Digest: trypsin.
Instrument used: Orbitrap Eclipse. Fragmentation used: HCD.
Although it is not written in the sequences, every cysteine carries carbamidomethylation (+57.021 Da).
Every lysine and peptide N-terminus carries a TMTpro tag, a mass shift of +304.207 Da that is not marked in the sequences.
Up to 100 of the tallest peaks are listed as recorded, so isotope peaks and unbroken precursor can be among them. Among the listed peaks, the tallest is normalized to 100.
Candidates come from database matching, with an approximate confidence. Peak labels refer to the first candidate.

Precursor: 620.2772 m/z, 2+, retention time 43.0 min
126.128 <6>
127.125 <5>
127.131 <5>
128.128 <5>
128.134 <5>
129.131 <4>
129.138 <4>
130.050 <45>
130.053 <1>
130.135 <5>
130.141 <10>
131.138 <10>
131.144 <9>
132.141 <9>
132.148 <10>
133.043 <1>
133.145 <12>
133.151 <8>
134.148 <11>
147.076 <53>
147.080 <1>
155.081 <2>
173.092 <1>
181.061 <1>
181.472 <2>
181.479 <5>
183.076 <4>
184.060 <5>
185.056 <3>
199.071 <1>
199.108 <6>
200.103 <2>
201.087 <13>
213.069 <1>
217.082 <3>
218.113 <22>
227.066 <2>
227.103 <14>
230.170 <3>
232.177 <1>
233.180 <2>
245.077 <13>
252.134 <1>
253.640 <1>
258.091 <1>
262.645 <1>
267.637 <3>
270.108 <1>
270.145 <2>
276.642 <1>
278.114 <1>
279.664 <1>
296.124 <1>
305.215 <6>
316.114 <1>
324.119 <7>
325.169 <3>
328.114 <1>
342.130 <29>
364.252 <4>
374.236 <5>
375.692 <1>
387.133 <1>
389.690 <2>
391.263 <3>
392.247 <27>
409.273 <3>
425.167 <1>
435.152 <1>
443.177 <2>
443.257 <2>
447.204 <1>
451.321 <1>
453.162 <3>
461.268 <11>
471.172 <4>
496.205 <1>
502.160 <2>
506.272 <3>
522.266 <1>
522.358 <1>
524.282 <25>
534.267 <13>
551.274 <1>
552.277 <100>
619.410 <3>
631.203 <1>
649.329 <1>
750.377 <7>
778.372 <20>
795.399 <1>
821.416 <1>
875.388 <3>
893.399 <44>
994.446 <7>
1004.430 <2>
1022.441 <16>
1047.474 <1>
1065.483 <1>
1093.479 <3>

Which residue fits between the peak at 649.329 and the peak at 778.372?
They sit 129.043 apart, and that matches glutamate (E) (residue mass 129.043).

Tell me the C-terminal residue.
Glutamine (Q).

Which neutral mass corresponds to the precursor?
In daltons, 1238.540, from (m/z − 1.00728) × 2.

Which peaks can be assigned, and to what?
147.076 -> y1+ +Q, 218.113 -> y2+ +A, 392.247 -> b1+ +S, 552.277 -> b2+ +C, 649.329 -> b3+ +P, 778.372 -> b4+ +E, 893.399 -> b5+ +D, 1022.441 -> b6+ +E, 1093.479 -> b7+ +A, 200.103 -> y2-H2O+, 201.087 -> y2-NH3+, 534.267 -> b2-H2O+, 875.388 -> b5-H2O+, 1004.430 -> b6-H2O+, 364.252 -> a1+, 524.282 -> a2+, 750.377 -> a4+, 994.446 -> a6+, 1065.483 -> a7+, 199.108 -> int. PE-CO, 217.082 -> int. ED-CO, 227.066 -> int. ED-H2O, 227.103 -> int. PE, 245.077 -> int. ED, 258.091 -> int. CP, 316.114 -> int. DEA, 324.119 -> int. PED-H2O, 342.130 -> int. PED, 387.133 -> int. CPE, 471.172 -> int. PEDE, 502.160 -> int. CPED, 133.043 -> immonium C(cam), 305.215 -> tag ion, 126.128 -> reporter, 127.125 -> reporter, 127.131 -> reporter, 128.128 -> reporter, 128.134 -> reporter, 129.131 -> reporter, 129.138 -> reporter, 130.135 -> reporter, 130.141 -> reporter, 131.138 -> reporter, 131.144 -> reporter, 132.141 -> reporter, 132.148 -> reporter, 133.145 -> reporter, 133.151 -> reporter, 134.148 -> reporter

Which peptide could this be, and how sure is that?
SCPEDEAQ
How sure: almost certain, 99%
Other candidates: nothing close

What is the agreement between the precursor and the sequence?
Compared with the calculated m/z (620.2778), the error amounts to -0.9 ppm.

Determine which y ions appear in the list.
y1 and y2.

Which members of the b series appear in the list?
b1, b2, b3, b4, b5, b6 and b7.

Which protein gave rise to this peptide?
Chromobox protein homolog 3 (CBX3, Q13185, Homo sapiens), residues 176 to 183; it is shared, with other genes numbering 1.